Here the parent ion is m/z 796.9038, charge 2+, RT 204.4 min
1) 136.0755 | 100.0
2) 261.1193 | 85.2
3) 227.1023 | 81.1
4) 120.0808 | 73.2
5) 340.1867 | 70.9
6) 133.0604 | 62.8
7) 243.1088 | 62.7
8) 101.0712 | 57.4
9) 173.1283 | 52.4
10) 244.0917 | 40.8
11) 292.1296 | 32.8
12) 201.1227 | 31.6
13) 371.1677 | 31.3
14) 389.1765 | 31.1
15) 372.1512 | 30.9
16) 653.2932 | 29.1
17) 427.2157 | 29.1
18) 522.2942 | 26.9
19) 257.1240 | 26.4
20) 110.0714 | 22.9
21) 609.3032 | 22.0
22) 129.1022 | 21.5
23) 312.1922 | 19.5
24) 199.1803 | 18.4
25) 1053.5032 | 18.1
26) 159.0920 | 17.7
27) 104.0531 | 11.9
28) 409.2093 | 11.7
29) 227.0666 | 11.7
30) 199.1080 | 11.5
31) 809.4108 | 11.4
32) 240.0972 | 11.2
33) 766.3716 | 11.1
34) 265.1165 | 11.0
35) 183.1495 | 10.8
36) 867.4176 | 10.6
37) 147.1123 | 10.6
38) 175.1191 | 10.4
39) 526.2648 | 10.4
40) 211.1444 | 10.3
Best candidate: SLPEIWTLTYQQN
Confidence in the match: 0.99
Elemental formula: C73H109N17O23 | Precursor error: +3.0 ppm | Backbone bonds with an ion: 9 of 12
Identified fragments:
136.0755	Imm-Y
261.1193	y2
227.1023	internal PE
340.1867	internal LPE
133.0604	y1
243.1088	y2-H2O
101.0712	Imm-Q
173.1283	a2
244.0917	y2-NH3
292.1296	internal YQ
201.1227	b2
371.1677	y3-H2O
389.1765	y3
372.1512	y3-NH3
653.2932	y5
427.2157	b4
522.2942	b5-H2O
257.1240	internal QQ
1053.5032	y8
159.0920	Imm-W
409.2093	b4-H2O
199.1080	internal PE-CO
809.4108	b7-H2O
766.3716	y6
265.1165	internal TY
183.1495	internal LP-CO
867.4176	y7
526.2648	internal PEIW
211.1444	internal LP

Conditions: Species sampled: Homo sapiens. Sample conditions: material: breast tumour tissue (FFPE) spiked with super-SILAC mix. Fragmentation by HCD.